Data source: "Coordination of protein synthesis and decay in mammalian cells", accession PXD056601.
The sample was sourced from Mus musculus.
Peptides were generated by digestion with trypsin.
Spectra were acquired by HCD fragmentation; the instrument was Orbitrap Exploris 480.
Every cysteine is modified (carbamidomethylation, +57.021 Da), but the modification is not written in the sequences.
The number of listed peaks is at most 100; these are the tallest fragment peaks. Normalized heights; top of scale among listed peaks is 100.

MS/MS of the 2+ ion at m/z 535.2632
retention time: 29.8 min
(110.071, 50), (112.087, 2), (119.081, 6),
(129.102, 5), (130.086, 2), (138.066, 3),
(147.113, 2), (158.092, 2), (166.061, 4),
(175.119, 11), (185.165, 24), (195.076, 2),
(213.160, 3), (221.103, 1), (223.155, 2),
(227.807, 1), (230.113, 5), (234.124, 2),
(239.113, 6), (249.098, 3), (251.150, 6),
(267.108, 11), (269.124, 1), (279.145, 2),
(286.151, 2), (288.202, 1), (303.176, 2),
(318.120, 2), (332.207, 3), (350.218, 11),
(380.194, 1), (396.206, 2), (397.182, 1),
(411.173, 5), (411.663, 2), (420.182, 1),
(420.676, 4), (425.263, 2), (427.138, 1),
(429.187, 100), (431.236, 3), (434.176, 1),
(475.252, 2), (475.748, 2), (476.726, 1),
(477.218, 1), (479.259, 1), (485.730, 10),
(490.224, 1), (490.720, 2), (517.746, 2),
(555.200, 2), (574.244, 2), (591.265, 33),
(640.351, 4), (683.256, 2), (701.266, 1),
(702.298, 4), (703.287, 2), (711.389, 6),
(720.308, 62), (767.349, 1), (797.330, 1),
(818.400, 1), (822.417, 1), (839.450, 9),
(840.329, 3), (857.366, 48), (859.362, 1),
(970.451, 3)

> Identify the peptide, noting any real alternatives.
VIHECQQR (99%)

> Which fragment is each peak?
175.119 y1, 303.176 y2, 431.236 y3, 591.265 y4, 720.308 y5, 857.366 y6, 429.187 y6^2, 970.451 y7, 485.730 y7^2, 213.160 b2, 350.218 b3, 479.259 b4, 767.349 b6, 158.092 y1-17, 286.151 y2-17, 574.244 y4-17, 702.298 y5-18, 703.287 y5-17, 420.182 y6-18^2, 420.676 y6-17^2, 476.726 y7-18^2, 477.218 y7-17^2, 332.207 b3-18, 185.165 a2, 223.155 IH-28 internal, 239.113 HE-28 internal, 249.098 HE-18 internal, 251.150 IH internal, 267.108 HE internal, 380.194 IHE internal, 427.138 HEC internal, 555.200 HECQ internal, 110.071 imm(H), 112.087 imm(R-17)

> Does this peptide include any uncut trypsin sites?
There are none.

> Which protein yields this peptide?
Cullin-2 (Cul2, Q9D4H8), residues 262 to 269.